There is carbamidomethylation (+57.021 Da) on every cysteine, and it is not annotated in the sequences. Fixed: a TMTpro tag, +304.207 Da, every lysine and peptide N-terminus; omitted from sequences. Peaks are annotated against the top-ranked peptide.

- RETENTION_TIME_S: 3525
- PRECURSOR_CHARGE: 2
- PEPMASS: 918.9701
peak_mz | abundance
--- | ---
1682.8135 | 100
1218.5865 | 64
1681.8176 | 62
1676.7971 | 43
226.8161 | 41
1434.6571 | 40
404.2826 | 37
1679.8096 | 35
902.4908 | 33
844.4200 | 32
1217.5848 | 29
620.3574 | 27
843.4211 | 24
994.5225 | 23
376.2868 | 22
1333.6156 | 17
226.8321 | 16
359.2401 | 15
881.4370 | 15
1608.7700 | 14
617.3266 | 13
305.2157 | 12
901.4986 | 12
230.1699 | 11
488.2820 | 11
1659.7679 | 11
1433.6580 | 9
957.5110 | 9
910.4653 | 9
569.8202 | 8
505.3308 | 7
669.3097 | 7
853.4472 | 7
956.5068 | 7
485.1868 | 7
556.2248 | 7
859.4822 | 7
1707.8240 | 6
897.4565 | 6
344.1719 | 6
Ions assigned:
- y3, 359.2401
- y4, 488.2820
- y5, 617.3266
- y7, 843.4211
- y8, 956.5068
- y10, 1217.5848
- y12, 1433.6580
- b1, 404.2826
- b2, 505.3308
- b3, 620.3574
- b5, 881.4370
- b6, 994.5225
- a1, 376.2868
- a5, 853.4472
- p-17^2+, 910.4653
- internal PEEE, 485.1868
- internal PEEEA, 556.2248
- internal PEEEAI, 669.3097
- whole tag, 305.2157
First choice: VTDTCIPEEEAIR [near certain]
Modifications: only the fixed ones | Molecular formula: C71[13C]7H130N18[15N]2O28S | Bonds covered: 8 of 12 | From protein: Dys protein (dys, Q6MKN9) | Residues: 111-123 | Protein's organism: Bdellovibrio bacteriovorus | Measured neutral mass: 1835.926 Da | Residues the ladder does not order: T4-C5, P7-E8, A11-R13

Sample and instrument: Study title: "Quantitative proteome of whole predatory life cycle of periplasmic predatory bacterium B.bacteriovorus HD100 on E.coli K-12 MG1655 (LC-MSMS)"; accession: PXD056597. The material is from Bdellovibrio bacteriovorus HD100. Recorded for this sample: strain: HD100 and K-12 MG1655; material: cell pellet; genotype: wild type; medium: Ca/HEPES buffer. Digestion protease: trypsin. The mass spectrometer was Orbitrap Fusion Lumos.